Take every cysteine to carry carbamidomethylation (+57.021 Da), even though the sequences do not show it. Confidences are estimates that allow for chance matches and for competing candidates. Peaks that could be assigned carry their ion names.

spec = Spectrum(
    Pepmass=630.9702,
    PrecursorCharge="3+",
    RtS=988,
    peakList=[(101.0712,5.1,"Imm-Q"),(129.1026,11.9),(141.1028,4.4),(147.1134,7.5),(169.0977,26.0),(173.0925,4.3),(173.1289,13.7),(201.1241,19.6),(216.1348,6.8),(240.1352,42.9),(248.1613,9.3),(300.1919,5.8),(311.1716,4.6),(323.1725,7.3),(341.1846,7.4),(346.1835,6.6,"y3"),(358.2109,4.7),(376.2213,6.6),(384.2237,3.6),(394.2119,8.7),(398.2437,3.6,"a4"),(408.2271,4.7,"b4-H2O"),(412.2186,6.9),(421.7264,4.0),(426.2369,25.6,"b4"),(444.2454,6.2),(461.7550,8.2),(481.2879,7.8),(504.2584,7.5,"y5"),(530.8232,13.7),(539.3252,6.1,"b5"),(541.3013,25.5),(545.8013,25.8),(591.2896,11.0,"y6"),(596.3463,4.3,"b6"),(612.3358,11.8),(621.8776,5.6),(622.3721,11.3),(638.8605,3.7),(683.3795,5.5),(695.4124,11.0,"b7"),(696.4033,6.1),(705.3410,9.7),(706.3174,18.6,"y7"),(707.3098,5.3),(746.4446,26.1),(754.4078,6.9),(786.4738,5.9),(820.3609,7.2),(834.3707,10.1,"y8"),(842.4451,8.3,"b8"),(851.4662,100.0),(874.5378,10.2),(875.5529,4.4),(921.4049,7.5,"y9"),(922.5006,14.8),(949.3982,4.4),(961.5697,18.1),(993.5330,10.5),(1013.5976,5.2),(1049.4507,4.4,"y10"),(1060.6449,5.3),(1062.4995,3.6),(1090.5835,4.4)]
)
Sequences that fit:
1. TPQVIGVM(+15.99)QSQN(+0.98)SSAGNR: 90%
2. TPQVIGVM(+15.99)QSQ(+0.98)NSSAGNR: 5%
Positional isomers that this scan does not fully resolve.
Theoretical neutral mass: 1889.8901 Da
Precursor error: -0.7 ppm
Intensity explained: 19%
Bond coverage: 11 of 17
Protein match: Cleavage and polyadenylation specificity factor subunit 4 (CPSF4, O95639)
Position in protein: 218-235
Order not shown by the fragments: T1-V4, S14-A15, G16-R18

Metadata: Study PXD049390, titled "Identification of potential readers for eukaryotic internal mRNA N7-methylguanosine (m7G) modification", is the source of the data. The sample under study is from Homo sapiens. Experimental condition: strain: HepG2; material: cell lysate; extract: biotinylated RNA probe streptavidin pull-down; fraction: gel band 07. Peptides were generated by digestion with trypsin. The experiment used Orbitrap Fusion Lumos as its mass spectrometer.